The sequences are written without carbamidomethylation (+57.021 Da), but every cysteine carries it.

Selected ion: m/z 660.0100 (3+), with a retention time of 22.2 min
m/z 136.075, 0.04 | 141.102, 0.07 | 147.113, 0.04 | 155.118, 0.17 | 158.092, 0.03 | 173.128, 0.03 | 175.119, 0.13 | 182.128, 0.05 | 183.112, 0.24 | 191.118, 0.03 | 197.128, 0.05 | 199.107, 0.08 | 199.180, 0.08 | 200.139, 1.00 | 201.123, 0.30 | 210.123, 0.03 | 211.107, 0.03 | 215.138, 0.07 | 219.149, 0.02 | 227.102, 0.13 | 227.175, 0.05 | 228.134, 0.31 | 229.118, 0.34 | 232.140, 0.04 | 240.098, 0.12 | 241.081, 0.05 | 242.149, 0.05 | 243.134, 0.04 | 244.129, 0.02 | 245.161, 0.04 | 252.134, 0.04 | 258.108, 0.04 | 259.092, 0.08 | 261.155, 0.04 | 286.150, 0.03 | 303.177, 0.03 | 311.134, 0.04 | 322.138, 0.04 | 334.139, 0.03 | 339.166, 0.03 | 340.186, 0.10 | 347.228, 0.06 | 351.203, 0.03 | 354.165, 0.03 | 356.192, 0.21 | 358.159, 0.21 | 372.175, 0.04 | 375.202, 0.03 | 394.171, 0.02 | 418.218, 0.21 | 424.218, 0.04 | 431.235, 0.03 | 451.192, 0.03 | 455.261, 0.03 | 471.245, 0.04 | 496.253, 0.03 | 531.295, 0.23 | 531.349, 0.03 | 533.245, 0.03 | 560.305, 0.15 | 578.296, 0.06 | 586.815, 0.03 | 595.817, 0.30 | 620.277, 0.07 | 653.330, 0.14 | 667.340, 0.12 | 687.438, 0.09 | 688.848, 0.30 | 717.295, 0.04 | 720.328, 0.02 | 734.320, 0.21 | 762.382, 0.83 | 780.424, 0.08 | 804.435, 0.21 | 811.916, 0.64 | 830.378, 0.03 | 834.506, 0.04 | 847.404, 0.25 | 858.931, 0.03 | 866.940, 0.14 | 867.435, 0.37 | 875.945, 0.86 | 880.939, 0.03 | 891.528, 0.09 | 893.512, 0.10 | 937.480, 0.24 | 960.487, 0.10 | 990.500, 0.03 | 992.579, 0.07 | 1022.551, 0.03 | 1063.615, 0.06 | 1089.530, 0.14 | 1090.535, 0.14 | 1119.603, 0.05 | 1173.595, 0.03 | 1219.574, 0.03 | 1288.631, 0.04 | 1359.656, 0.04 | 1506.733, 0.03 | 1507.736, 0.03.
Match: NIQVFADETRPYLQGAR
Est. probability: 0.99
Could also be: n/a
PTMs: none; Elemental formula: C87H136N26O27; Theoretical neutral mass: 1977.0068 Da; Precursor mass error: +0.7 ppm; Matched intensity: 53%; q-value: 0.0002; From protein: Methylthioribose-1-phosphate isomerase (mtnA, A3DD27); Location: 181-197; Taxon: Acetivibrio thermocellus; Observed mass: 1977.008 Da
Peak labels: 136.075 imm Y, 158.092 y(1)-NH3+, 175.119 y(1)+, 200.139 a(2)+, 210.123 b(2)-H2O+, 211.107 b(2)-NH3+, 228.134 b(2)+, 242.149 internal IQ, 286.150 y(3)-NH3+, 303.177 y(3)+, 334.139 internal FAD, 339.166 b(3)-NH3+, 356.192 b(3)+, 375.202 internal QVF, 431.235 y(4)+, 455.261 b(4)+, 531.295 y(9)++, 586.815 y(10)-H2O++, 595.817 y(10)++, 653.330 y(11)++, 688.848 y(12)++, 762.382 y(13)++, 804.435 y(7)+, 811.916 y(14)++, 866.940 b(15)++, 867.435 y(15)-NH3++, 875.945 y(15)++, 1173.595 y(10)-NH3+, 1288.631 y(11)-NH3+, 1359.656 y(12)-NH3+, 1506.733 y(13)-NH3+, 1507.736 y(13)-NH3+ isotope
Probably co-isolated: LSPELISGVYNK/2 at m/z 660.36, with 147.113 y(1)+, 201.123 b(2)+, 261.155 y(2)+, 424.218 y(3)+, 667.340 y(6)+, 780.424 y(7)+, 893.512 y(8)+, 1022.551 y(9)+, 1119.603 y(10)+

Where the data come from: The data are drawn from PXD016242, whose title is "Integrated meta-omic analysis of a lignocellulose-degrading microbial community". Experimental condition: organism: SEM1b microbial consortium (Ruminiclostridium thermocellum, Coprothermobacter proteolyticus, Methanothermobacter thermautotrophicus and others); material: cells from culture; medium: spruce cellulose medium; time: 18 h. Peptides were produced with trypsin as the protease. Measured on Q Exactive (HCD).